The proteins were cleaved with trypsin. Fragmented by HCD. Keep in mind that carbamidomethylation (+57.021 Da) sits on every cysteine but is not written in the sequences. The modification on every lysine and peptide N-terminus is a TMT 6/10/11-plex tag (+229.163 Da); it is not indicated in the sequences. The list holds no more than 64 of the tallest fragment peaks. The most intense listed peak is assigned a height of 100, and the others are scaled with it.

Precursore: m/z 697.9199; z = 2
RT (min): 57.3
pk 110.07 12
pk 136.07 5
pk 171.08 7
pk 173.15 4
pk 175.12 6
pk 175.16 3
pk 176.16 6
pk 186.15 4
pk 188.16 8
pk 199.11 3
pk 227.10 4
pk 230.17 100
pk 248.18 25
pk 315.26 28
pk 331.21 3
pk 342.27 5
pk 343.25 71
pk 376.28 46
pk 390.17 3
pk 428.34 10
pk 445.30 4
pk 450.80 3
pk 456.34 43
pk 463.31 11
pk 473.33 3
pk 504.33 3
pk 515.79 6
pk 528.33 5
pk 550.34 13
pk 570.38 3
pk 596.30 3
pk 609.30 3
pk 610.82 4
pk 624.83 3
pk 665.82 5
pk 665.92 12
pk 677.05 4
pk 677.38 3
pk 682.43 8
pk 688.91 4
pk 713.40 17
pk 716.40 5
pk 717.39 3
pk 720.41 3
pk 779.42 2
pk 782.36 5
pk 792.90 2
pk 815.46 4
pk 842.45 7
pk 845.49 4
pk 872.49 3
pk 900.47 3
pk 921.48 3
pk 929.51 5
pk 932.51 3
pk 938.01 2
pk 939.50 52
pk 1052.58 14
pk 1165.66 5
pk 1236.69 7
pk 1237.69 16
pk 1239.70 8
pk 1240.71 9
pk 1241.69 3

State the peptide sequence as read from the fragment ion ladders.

Precursor record: m/z 697.9199 | charge 2+ | neutral mass 1393.825 Da.

The y ions, taken from the C-terminus, build up from water plus a proton (19.018):
y1 376.28: +357.26 = K(+229.16)
y2 463.31: +87.03 = S
y3 550.34: +87.03 = S
y4 713.40: +163.06 = Y
y5 842.45: +129.05 = E
y6 939.50: +97.05 = P
y7 1052.58: +113.08 = L/I
MH+ exceeds the last y ion by 342.25, corresponding to L/I with the terminal +229.16

The b series is read from the N-terminus and starts from a proton (1.007):
b1 343.25: +342.24 = L/I with the terminal +229.16
b2 456.34: +113.09 = L/I
b4 682.43: +226.09 = possibly E + P (order not shown)
b5 845.49: +163.06 = Y
Step from the last b ion to MH+ less water: 531.33 = a stretch that the mass alone does not identify

The peptide in the match is LLPEYSSK, at 1393.822 Da by calculation. Caveat: nothing in these steps tells L from I.

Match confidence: 99%
What each peak is: {"whole tag": 230.17, "b1+": 343.25, "y6+": 939.50, "y1+": 376.28, "b2+": 456.34, "a1+": 315.26, "y4+": 713.40, "y7+": 1052.58, "y3+": 550.34, "y2+": 463.31, "a2+": 428.34, "b4+": 682.43, "y5+": 842.45, "immonium Y": 136.07, "PE internal": 227.10, "b5+": 845.49, "parent-H2O++": 688.91, "y2-H2O+": 445.30, "y6-H2O+": 921.48, "PEY internal": 390.17, "PE-CO internal": 199.11}